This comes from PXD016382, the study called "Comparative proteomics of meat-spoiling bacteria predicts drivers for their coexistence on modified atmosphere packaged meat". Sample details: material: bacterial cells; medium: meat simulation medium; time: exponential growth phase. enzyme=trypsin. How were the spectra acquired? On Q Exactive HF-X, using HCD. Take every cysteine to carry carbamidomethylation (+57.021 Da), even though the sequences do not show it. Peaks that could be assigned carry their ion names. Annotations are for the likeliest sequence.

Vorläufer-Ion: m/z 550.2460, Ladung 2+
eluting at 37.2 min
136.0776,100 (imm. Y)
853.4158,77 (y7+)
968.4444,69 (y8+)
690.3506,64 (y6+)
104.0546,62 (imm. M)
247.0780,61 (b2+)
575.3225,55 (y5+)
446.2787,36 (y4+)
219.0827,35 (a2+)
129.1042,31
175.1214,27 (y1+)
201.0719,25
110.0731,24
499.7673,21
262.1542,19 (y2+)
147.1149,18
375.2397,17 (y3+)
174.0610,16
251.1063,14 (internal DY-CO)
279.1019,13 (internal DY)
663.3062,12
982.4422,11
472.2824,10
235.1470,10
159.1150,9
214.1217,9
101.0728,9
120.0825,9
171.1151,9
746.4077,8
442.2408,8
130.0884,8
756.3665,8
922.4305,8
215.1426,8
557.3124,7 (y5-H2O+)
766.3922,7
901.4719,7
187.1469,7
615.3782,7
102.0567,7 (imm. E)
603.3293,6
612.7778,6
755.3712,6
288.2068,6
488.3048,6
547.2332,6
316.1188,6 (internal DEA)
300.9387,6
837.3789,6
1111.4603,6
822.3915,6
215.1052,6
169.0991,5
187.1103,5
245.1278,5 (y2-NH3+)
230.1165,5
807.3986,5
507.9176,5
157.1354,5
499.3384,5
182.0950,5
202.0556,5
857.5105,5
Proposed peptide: MDYDEAISR
Probability: 99%
Molecular formula: C45H70N12O18S
Intensity explained: 62%
Bond coverage: 8 of 8
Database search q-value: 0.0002
Species: Carnobacterium maltaromaticum